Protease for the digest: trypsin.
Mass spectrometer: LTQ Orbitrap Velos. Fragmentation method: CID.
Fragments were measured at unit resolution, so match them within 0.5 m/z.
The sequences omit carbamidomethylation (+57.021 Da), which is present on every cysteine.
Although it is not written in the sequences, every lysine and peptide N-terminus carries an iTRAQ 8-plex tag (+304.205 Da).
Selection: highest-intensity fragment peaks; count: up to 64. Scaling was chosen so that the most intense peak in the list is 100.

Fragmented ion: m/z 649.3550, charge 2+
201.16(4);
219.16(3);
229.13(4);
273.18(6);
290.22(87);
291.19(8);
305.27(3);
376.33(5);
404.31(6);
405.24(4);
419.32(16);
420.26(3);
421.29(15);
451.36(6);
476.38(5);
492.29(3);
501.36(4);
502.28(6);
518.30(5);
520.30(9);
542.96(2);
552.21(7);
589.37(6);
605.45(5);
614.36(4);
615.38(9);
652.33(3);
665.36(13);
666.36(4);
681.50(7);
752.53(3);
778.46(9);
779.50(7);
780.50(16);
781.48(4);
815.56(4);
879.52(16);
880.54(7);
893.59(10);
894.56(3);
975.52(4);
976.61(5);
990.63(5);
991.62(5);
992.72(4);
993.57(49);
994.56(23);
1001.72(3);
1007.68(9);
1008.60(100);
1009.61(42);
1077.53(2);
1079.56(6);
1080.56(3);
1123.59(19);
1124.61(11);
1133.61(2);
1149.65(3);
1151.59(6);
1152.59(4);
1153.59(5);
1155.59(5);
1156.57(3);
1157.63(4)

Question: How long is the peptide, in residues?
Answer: 8 amino acid residues.

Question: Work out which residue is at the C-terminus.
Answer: Arginine, written R.

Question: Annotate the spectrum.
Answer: 290.22 [y2 +DR], 405.24 [y3 +D], 518.30 [y4 +L], 665.36 [y5 +F], 778.46 [y6 +L], 879.52 [y7 +T], 419.32 [b1 +N], 520.30 [b2 +T], 780.50 [b4 +LF], 893.59 [b5 +L], 1008.60 [b6 +D], 1123.59 [b7 +D], 273.18 [y2-NH3], 501.36 [y4-NH3], 502.28 [b2-H2O], 615.38 [b3-H2O], 990.63 [b6-H2O], 991.62 [b6-NH3], 492.29 [a2], 605.45 [a3], 752.53 [a4], 420.26 [b1 M+1], 666.36 [y5 M+1], 781.48 [b4 M+1], 880.54 [y7 M+1], 894.56 [b5 M+1], 992.72 [b6-NH3 M+1], 1009.61 [b6 M+1], 1124.61 [b7 M+1]

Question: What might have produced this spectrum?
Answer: NTLFLDDR, 0.99

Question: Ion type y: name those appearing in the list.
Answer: y2, y3, y4, y5, y6 and y7.